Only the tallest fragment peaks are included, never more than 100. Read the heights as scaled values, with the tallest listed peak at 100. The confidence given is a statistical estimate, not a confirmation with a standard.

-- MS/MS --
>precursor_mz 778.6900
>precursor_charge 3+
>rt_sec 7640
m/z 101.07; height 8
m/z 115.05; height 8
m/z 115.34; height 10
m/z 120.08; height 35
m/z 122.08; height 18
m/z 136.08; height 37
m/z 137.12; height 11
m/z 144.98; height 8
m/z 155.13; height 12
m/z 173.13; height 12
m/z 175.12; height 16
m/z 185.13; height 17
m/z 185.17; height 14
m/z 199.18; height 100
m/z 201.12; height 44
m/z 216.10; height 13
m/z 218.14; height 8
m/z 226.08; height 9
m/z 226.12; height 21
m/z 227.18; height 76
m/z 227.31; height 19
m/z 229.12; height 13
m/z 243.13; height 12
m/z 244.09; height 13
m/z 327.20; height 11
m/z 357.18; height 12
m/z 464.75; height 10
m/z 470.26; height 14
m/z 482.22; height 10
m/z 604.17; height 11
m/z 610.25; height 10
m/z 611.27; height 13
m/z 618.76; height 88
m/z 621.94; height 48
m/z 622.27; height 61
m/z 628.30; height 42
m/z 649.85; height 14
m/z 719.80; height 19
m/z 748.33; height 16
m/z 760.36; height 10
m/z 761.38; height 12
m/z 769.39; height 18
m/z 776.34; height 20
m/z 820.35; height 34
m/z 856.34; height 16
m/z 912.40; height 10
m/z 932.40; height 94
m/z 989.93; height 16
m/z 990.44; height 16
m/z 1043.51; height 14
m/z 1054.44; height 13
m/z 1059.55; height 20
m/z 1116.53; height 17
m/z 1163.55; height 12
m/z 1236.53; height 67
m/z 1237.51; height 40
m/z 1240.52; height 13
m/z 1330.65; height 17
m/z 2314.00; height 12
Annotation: y1 175.12; y3 482.22; y4 611.27; y5 748.33; y9 1236.53; y9++ 618.76; y11++ 719.80; y12++ 776.34; y15++ 932.40; y16++ 989.93; y17++ 1054.44; b2 227.18; y9-NH3++ 610.25; a2 199.18; internal SL-CO 173.13; internal SL 201.12; internal QS 216.10; internal PQ 226.12; internal LE 243.13; internal PQSLSD 628.30; imm. Q 101.07; imm. F 120.08; imm. Y 136.08
Call: ILEN(deam)PQSLSDPNNYHEFC(cam)R
Est. probability: 75%
Runners-up: ILENPQSLSDPNNYHEFC(cam)R picked at isotope +1, probability 10%; ILENPQ(deam)SLSDPNNYHEFC(cam)R, probability 10%
Protein's organism: Homo sapiens
Measured neutral mass: 2333.048 Da

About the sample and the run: This one is from Homo sapiens. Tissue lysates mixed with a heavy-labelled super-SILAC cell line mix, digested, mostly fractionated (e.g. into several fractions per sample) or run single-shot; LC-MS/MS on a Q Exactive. The proteins had been digested by trypsin. The experiment used HCD for fragmentation.